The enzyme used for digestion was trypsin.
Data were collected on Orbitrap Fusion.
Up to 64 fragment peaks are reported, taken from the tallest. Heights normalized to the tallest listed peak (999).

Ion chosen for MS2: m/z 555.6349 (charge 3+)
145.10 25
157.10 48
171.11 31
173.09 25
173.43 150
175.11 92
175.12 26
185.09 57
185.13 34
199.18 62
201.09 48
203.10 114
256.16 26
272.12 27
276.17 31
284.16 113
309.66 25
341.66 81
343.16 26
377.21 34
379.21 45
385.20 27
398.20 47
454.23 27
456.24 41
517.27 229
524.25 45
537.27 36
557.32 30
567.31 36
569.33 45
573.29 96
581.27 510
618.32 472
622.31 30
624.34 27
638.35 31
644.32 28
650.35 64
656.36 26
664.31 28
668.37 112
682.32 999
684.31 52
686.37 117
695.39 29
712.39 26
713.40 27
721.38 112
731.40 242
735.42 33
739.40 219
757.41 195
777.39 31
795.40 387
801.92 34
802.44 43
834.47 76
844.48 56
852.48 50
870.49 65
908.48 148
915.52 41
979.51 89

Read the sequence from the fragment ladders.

The precursor m/z of 555.6349 at charge 3+ translates to a neutral mass of 1663.883 Da.

The y ions, taken from the C-terminus, build up from water plus a proton (19.018):
y1 175.12: +156.10 = R
y2 276.17: +101.05 = T
y3 377.21: +101.04 = T
y4 524.25: +147.04 = M(+15.99)
y5 581.27: +57.02 = G
y6 682.32: +101.05 = T
y7 795.40: +113.08 = L/I
y8 908.48: +113.08 = L/I
y9 979.51: +71.03 = A
Last y ion to MH+: 685.38 = a gap of unknown composition

b series, read from the N-terminus, starting from a proton (1.007):
b2 203.10: +202.09 = possibly A + M, or C + V, or T + T (order not shown)
b(n) 573.29: +370.19 = a gap of unknown composition
b(n) 686.37: +113.08 = L/I
b(n) 757.41: +71.04 = A
b(n) 870.49: +113.08 = L/I

These steps get as far as [202.09 Da][370.19 Da]LALLTGM(+15.99)TTR, leaving the gaps open. L stands for leucine or isoleucine, which have the same mass.

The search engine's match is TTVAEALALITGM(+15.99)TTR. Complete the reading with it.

- TT: calculated 202.095, observed 202.09
- VAEA: calculated 370.185, observed 370.19
Calculated mass 1663.881 Da; observed 1663.883 Da.

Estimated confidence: 0.99
Peak labels:
ion	m/z
internal VA	171.11
internal AE-CO	173.09
a2	175.11
y1	175.12
b2-H2O	185.09
internal AL	185.13
internal AE	201.09
b2	203.10
internal ALA	256.16
internal AEA	272.12
y2	276.17
b3-H2O	284.16
y6-CH4SO++	309.66
y6++	341.66
y3	377.21
y7++	398.20
y5-CH4SO	517.27
y4	524.25
b6	573.29
y5	581.27
y6-CH4SO	618.32
y6-H2O	664.31
y6	682.32
b7	686.37
y7-CH4SO	731.40
b8-H2O	739.40
b8	757.41
y7-H2O	777.39
y7	795.40
y8-CH4SO	844.48
b9-H2O	852.48
b9	870.49
y8	908.48
y9-CH4SO	915.52
y9	979.51